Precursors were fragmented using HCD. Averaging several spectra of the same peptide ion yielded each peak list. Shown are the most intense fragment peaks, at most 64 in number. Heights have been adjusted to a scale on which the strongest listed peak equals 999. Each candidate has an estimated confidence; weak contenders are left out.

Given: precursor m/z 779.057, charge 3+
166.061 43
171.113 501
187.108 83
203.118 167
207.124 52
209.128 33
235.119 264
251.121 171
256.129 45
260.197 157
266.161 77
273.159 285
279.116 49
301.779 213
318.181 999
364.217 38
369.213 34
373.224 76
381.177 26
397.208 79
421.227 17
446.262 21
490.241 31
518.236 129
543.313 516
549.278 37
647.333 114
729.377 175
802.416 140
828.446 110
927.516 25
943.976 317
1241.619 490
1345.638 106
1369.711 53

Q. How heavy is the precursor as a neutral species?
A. The expression (m/z − 1.00728) × 3 evaluates to 2334.149 Da.

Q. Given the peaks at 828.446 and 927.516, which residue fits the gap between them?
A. Spacing 99.070 -> valine (V), residue mass 99.068.

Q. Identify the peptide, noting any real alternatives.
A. AVFMPGEPHKPGC[Carbamidomethyl]VVGEPGEIK
Posterior probability: 99%

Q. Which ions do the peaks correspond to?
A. b3 318.18, y5 543.31, b2 171.11, y12 1241.62, y18++ 943.98, internal PH 235.12, y7 729.38, internal FM-CO 251.12, y2 260.20, y15++ 802.42, internal PGEPH 518.24, y8 828.45, internal PGEI 397.21, internal HK 266.16, y13 1369.71, internal PH-CO 207.12, internal FM 279.12, internal PGEP 381.18, y9 927.52, y4 446.26

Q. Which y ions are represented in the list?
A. y2, y4, y5, y7, y8, y9, y12, y13, y15 and y18.